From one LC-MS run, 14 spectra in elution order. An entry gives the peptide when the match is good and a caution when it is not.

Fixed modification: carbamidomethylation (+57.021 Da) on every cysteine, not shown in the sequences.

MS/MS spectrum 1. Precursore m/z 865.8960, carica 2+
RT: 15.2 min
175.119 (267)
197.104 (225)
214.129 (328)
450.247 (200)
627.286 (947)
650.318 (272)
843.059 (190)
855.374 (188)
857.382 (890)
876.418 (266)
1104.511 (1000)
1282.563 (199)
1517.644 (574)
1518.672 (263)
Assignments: 1104.511 is y9 | 627.286 is b6 | 857.382 is parent-NH3++ | 1517.644 is y13 | 214.129 is b2 | 650.318 is y5 | 175.119 is y1 | 876.418 is y7 | 197.104 is b2-NH3 | 450.247 is y3 | 855.374 is b8
Ranking: {"GRPSNDNNPEAEQFR": "90%"}
Molecular formula: C70H107N25O27; Observed mass: 1729.777 Da

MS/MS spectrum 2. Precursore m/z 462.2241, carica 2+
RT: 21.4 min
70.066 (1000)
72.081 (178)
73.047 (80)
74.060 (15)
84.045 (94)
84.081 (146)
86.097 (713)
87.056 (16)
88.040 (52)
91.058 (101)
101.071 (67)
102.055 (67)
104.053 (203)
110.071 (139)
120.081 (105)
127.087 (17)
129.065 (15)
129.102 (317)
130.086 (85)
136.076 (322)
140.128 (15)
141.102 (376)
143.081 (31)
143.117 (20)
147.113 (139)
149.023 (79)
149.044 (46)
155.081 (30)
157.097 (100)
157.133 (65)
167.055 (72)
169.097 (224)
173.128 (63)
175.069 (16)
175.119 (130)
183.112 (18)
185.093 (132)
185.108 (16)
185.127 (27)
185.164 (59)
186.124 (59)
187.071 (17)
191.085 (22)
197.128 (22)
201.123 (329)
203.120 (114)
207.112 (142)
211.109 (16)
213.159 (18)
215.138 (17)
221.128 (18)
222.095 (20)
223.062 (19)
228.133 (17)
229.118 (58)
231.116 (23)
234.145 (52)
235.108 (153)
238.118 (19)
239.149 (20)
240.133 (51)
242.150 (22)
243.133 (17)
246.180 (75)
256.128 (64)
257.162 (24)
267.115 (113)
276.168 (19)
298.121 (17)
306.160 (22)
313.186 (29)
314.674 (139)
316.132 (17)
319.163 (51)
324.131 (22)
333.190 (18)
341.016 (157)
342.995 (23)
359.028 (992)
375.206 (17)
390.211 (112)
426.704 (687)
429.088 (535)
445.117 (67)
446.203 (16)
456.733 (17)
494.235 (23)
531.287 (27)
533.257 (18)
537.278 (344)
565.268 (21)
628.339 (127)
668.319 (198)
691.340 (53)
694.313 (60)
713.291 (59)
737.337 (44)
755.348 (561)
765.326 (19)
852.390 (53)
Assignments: 70.066 is Imm-P | 426.704 is y7++ | 755.348 is y6 | 141.102 is a2 | 537.278 is y4 | 169.097 is b2 | 104.053 is Imm-M | 668.319 is y5 | 175.119 is y1 | 390.211 is y3 | 120.081 is Imm-F | 256.128 is b3 | 737.337 is y6-H2O | 238.118 is b3-H2O | 276.168 is y2 | 228.133 is a3 | 298.121 is internal PSM-H2O | 316.132 is internal PSM | 87.056 is Imm-N | 74.060 is Imm-T
Ranking: {"APSMFNTR": "99%"}
Molecular formula: C39H62N12O12S; Observed mass: 922.434 Da

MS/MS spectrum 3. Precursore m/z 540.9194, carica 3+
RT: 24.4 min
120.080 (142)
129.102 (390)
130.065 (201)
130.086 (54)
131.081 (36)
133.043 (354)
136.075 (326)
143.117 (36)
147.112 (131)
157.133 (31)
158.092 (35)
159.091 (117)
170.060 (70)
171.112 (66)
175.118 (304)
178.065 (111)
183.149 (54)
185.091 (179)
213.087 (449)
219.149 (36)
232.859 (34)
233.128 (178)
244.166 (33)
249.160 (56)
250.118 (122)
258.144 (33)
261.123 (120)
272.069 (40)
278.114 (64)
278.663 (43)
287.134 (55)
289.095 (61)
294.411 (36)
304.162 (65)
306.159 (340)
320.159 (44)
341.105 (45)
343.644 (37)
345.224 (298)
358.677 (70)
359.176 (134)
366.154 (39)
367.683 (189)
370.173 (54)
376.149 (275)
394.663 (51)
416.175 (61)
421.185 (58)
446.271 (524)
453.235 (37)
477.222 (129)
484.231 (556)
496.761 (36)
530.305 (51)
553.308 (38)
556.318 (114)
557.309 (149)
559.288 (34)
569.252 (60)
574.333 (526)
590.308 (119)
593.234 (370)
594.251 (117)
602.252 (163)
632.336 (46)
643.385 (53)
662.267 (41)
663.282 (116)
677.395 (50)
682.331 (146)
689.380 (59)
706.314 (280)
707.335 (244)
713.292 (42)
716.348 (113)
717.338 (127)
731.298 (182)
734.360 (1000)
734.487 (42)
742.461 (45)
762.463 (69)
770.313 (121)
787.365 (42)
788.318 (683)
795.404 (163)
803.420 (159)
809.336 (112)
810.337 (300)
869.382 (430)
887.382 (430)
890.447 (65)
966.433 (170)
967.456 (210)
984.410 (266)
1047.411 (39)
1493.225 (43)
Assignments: 734.360 is y6 | 788.318 is b7 | 574.333 is y5 | 446.271 is y4 | 869.382 is b8-H2O | 887.382 is b8 | 133.043 is Imm-C(cam) | 175.118 is y1 | 345.224 is y3 | 367.683 is y6++ | 731.298 is b6 | 602.252 is b5 | 557.309 is y5-NH3 | 717.338 is y6-NH3 | 770.313 is b7-H2O | 159.091 is Imm-W | 556.318 is y5-H2O | 716.348 is y6-H2O | 358.677 is y6-H2O++ | 171.112 is internal GI | 890.447 is y8 | 289.095 is internal CQ | 416.175 is b4 | 287.134 is internal QTG | 394.663 is b7++ | 278.663 is y5-H2O++ | 713.292 is b6-H2O | 366.154 is b6++ | 1047.411 is b9 | 143.117 is internal GI-CO | 158.092 is y1-NH3
Ranking: {"KGDDWEGVCQTGIR": "99%"}
Molecular formula: C67H105N21O24S; Observed mass: 1619.736 Da

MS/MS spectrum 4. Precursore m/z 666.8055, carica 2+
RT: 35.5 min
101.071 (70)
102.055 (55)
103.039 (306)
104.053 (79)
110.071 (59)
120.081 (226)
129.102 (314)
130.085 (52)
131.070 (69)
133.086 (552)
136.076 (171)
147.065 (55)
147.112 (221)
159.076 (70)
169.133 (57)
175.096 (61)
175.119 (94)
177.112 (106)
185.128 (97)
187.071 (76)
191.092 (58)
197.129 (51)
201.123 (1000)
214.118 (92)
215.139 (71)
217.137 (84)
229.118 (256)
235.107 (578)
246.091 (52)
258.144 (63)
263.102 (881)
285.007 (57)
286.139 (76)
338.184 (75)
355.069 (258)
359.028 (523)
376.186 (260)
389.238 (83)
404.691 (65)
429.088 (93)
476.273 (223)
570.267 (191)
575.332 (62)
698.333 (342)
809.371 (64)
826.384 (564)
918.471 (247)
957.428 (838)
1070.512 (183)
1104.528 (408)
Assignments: 263.102 is b2 | 957.428 is y7 | 235.107 is a2 | 826.384 is y6 | 698.333 is y5 | 376.186 is b3 | 120.081 is Imm-F | 570.267 is y4 | 1070.512 is y8 | 136.076 is Imm-Y | 175.119 is y1 | 104.053 is Imm-M | 338.184 is y2 | 101.071 is Imm-Q | 404.691 is y6-H2O++
Ranking: {"DFIMQQTMYR": "99%"}
Molecular formula: C58H89N15O17S2; Observed mass: 1331.596 Da

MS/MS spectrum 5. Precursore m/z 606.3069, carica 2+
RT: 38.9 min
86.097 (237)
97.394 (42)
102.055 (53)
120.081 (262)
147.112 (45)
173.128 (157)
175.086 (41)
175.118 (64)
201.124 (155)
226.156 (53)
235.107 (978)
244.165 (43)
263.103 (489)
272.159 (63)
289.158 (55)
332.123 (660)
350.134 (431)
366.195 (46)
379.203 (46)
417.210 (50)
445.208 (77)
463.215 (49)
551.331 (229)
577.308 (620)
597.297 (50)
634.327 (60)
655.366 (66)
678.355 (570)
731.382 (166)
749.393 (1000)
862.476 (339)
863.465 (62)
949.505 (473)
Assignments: 749.393 is y7 | 235.107 is a2 | 332.123 is b3-H2O | 577.308 is y5 | 678.355 is y6 | 263.103 is b2 | 949.505 is y9 | 350.134 is b3 | 862.476 is y8 | 120.081 is Imm-F | 86.097 is Imm-L/I | 731.382 is y7-H2O | 173.128 is internal SL-CO | 201.124 is internal SL | 445.208 is b4-H2O | 175.118 is y1 | 272.159 is internal SLA | 289.158 is y5++ | 597.297 is parent-H2O++ | 463.215 is b4 | 366.195 is y7-H2O++
Ranking: {"DFSLATPTGFR": "99%"}
Molecular formula: C55H82N14O17; Observed mass: 1210.599 Da

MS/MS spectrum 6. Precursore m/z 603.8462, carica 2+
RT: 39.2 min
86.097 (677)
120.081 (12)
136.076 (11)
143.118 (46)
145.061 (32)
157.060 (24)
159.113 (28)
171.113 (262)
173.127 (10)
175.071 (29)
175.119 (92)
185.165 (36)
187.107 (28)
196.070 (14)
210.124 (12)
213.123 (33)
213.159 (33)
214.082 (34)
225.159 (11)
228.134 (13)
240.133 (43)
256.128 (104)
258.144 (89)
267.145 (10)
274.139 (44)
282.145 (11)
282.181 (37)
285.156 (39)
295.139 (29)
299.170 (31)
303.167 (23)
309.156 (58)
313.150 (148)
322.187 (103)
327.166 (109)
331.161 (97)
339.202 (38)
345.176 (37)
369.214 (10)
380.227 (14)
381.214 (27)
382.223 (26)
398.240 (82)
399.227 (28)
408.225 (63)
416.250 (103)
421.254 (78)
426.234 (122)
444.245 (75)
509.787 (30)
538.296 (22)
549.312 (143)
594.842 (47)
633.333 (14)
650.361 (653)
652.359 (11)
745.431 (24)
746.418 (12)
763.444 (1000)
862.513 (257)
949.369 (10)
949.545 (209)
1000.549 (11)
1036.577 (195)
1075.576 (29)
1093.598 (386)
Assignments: 763.444 is y6 | 86.097 is Imm-L/I | 650.361 is y5 | 1093.598 is y10 | 171.113 is b2 | 862.513 is y7 | 949.545 is y8 | 1036.577 is y9 | 549.312 is y4 | 426.234 is b5-H2O | 327.166 is b4-H2O | 256.128 is internal SSV-H2O | 322.187 is y2 | 416.250 is a5 | 331.161 is internal GSSV | 175.119 is y1 | 258.144 is b3 | 421.254 is y3 | 444.245 is b5 | 594.842 is parent-H2O++ | 143.118 is a2 | 274.139 is internal SSV | 240.133 is b3-H2O | 345.176 is b4 | 185.165 is internal VI-CO | 213.159 is internal VI | 145.061 is internal GS | 509.787 is y9-H2O++ | 175.071 is internal SS | 187.107 is internal SV | 159.113 is internal SV-CO | 382.223 is y6++ | 745.431 is y6-H2O | 157.060 is internal SS-H2O | 538.296 is y10-H2O++ | 633.333 is y5-NH3 | 228.134 is internal QV | 120.081 is Imm-F | 746.418 is y6-NH3
Ranking: {"IGSSVITQVFR": "99%"}
Molecular formula: C54H91N15O16; Observed mass: 1205.678 Da

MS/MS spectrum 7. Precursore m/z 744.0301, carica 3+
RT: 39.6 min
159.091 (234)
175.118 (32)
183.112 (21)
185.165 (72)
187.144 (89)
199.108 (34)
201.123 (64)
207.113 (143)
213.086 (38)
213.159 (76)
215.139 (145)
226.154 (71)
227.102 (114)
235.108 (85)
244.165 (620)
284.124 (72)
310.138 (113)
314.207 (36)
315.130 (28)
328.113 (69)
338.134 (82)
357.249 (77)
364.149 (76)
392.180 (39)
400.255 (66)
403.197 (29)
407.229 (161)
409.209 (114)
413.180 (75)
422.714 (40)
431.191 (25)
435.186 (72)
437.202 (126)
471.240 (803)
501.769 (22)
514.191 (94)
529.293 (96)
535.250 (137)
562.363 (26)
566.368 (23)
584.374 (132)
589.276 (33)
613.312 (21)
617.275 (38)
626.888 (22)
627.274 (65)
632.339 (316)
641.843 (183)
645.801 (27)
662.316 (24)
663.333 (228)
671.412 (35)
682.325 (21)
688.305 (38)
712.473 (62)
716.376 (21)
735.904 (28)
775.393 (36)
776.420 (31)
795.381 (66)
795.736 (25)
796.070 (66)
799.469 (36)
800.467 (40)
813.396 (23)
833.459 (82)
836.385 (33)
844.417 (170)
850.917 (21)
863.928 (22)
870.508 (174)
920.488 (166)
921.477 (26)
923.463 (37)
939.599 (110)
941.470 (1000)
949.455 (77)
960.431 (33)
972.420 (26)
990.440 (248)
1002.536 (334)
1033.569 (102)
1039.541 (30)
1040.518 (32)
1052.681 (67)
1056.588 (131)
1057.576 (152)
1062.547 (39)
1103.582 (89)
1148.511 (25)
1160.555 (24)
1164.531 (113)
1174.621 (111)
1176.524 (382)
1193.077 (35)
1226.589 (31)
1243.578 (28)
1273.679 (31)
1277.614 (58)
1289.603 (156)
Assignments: 941.470 is y8 | 471.240 is y8++ | 1176.524 is b9 | 632.339 is y5 | 990.440 is b8 | 159.091 is Imm-W | 663.333 is b5 | 844.417 is y7 | 407.229 is y3 | 1289.603 is b10 | 535.250 is internal PPDPQ | 310.138 is internal PPD | 514.191 is internal PDDW | 328.113 is internal PDD | 627.274 is internal PDDWI | 422.714 is y7++ | 923.463 is y8-H2O | 403.197 is b3-H2O
Ranking: {"KYEEIPDDWIPPDPQPYK": "80%", "KYEEIPDDWIPPDPQYPK": "10%"}
These differ by one swap of neighbours.
Observed mass: 2229.068 Da
Likely co-fragmented peptide: FGPEWAQNTVIPK (2+), giving 244.165 is y2 | 357.249 is y3 | 431.191 is b4 | 617.275 is b5 | 671.412 is y6 | 688.305 is b6 | 799.469 is y7 | 870.508 is y8 | 1056.588 is y9

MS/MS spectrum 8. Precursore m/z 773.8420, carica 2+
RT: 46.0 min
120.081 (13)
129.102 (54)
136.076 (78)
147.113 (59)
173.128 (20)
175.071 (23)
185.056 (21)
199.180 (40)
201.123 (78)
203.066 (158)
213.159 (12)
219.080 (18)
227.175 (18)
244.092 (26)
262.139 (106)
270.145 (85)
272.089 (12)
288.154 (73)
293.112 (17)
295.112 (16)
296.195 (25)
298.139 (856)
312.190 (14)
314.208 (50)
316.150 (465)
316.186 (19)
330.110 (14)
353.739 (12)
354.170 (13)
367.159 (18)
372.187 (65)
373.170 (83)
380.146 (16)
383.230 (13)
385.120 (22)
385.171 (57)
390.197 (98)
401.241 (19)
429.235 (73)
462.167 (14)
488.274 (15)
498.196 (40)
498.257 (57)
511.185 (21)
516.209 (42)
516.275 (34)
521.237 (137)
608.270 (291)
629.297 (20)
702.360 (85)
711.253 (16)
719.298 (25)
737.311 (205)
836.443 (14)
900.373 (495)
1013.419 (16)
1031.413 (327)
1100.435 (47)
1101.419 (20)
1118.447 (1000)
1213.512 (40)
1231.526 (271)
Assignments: 1118.447 is y9 | 298.139 is b3-H2O | 900.373 is y7 | 316.150 is b3 | 1031.413 is y8 | 608.270 is y5 | 1231.526 is y10 | 737.311 is y6 | 203.066 is b2 | 521.237 is y4 | 262.139 is y2 | 390.197 is y3 | 373.170 is y3-NH3 | 136.076 is Imm-Y | 201.123 is internal SL | 288.154 is a3 | 429.235 is b4 | 372.187 is y3-H2O | 147.113 is y1 | 498.257 is b5-H2O | 129.102 is y1-H2O | 314.208 is internal SLL | 1100.435 is y9-H2O | 516.209 is y8++ | 199.180 is internal LL-CO | 1213.512 is y10-H2O | 244.092 is internal QD | 719.298 is y6-H2O | 296.195 is internal SLL-H2O | 175.071 is a2 | 185.056 is b2-H2O | 511.185 is internal SMYE | 173.128 is internal SL-CO | 1101.419 is y9-NH3 | 629.297 is b6-H2O | 401.241 is a4 | 219.080 is internal SM | 227.175 is internal LL | 293.112 is internal YE | 295.112 is internal MY | 380.146 is internal YES | 462.167 is internal SMQD
Ranking: {"DSLLSMYESMQDK": "99%"}
Molecular formula: C64H103N15O25S2; Observed mass: 1545.669 Da

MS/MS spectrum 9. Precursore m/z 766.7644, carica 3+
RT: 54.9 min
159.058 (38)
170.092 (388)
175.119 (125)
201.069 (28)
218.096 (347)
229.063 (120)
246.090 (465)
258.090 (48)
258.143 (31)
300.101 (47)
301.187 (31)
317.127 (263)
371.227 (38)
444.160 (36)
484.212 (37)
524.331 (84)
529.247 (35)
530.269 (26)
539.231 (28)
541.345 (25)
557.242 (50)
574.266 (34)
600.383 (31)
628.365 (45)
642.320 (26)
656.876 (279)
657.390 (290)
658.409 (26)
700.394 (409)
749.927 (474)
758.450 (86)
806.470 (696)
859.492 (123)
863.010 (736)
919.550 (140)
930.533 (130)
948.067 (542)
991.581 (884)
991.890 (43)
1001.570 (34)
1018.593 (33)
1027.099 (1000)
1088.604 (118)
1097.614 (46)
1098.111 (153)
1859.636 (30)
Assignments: 1027.099 is y20++ | 991.581 is y19++ | 863.010 is y16++ | 806.470 is y15++ | 948.067 is y18++ | 749.927 is y14++ | 246.090 is b2 | 700.394 is y13++ | 218.096 is a2 | 656.876 is y12++ | 317.127 is b3 | 919.550 is y17++ | 175.119 is y1 | 229.063 is b2-NH3 | 524.331 is y4-NH3 | 557.242 is b6-NH3 | 300.101 is b3-NH3 | 628.365 is y11++ | 371.227 is internal SGLL | 574.266 is b6 | 1018.593 is y20-NH3++ | 258.143 is internal SGL
Ranking: {"NMASGLLLVSGPFSLNGVPLRR": "99%"}
Molecular formula: C102H172N30O28S; Observed mass: 2297.271 Da

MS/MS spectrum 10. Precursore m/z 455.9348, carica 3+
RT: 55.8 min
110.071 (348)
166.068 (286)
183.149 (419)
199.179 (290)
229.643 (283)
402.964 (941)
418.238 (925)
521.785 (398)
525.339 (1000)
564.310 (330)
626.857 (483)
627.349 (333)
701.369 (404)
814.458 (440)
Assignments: 418.238 is y3-NH3 | 626.857 is y10++ | 814.458 is y6 | 183.149 is a2 | 701.369 is y5 | 521.785 is y8++ | 110.071 is Imm-H | 564.310 is y4
Ranking: {"IPLDIIHEFLR": "99%"}
Molecular formula: C65H104N16O16; Observed mass: 1364.783 Da

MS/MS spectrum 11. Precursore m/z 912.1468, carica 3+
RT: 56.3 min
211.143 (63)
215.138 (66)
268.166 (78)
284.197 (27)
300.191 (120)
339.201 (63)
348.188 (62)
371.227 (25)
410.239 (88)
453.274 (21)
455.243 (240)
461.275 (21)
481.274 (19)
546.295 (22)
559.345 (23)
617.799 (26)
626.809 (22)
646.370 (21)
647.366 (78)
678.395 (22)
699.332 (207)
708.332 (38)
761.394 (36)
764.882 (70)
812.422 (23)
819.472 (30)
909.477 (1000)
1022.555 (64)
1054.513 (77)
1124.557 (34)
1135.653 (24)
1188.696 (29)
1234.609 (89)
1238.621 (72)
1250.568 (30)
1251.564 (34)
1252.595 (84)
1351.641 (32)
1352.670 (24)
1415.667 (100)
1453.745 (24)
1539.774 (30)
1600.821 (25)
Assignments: 909.477 is y8 | 455.243 is y8++ | 1415.667 is b14 | 1234.609 is b13-H2O | 1252.595 is b13 | 268.166 is b3 | 1054.513 is b11 | 215.138 is internal LT | 1022.555 is y9 | 211.143 is internal PL | 1135.653 is y10 | 812.422 is y7 | 546.295 is internal PTYLA | 461.275 is internal YLAL
Ranking: {"GPLTIEEGADAPTYLALLPPNIESPR": "90%"}
Molecular formula: C123H196N30O40; Observed mass: 2733.419 Da

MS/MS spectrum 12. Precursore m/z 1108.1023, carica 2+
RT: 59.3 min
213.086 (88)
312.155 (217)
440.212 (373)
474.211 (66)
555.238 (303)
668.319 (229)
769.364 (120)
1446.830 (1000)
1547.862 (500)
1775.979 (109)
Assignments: 1446.830 is y13 | 1547.862 is y14 | 440.212 is b4 | 555.238 is b5 | 668.319 is b6 | 312.155 is b3 | 769.364 is b7 | 1775.979 is y16 | 213.086 is b2
Ranking: {"DPVQDITPTFLTTQVLATVR": "90%"}
Molecular formula: C99H163N25O32; Observed mass: 2214.190 Da

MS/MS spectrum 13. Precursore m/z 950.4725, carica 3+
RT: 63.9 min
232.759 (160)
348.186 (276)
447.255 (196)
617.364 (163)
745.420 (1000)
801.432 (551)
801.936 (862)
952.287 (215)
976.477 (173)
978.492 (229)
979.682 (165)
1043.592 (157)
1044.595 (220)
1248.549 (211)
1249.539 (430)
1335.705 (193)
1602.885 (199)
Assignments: 745.420 is y8 | 801.936 is y17++ isotope | 801.432 is y17++ | 348.186 is y3 | 1248.549 is b13 | 447.255 is y4 | 617.364 is y6 | 1043.592 is y11
Ranking: {"AGVNMGANMASMIPGLGSFANLGAGIVNSK": "60%"}
Observed mass: 2848.396 Da

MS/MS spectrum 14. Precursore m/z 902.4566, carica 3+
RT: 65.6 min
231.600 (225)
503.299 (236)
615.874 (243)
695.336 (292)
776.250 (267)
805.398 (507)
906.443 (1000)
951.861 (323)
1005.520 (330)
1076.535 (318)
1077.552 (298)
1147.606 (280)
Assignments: 906.443 is y8 | 805.398 is y7 | 1005.520 is y9 | 1076.535 is y10 | 695.336 is b6-H2O | 1147.606 is y11 | 503.299 is y4
Ranking: {"YAYTTLPITGMGAAFAAVTCAATNIR": "60%"}
Observed mass: 2704.348 Da

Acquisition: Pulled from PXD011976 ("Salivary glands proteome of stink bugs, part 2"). Source organism: Nezara viridula. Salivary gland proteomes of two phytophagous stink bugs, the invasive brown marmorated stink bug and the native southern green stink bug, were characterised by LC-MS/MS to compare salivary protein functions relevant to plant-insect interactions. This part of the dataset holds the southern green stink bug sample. Sample conditions: material: salivary glands; sex and stage: mature female; extract: soluble protein extract, trypsin digest. Proteolytic enzyme: trypsin. Spectra from Q Exactive Plus.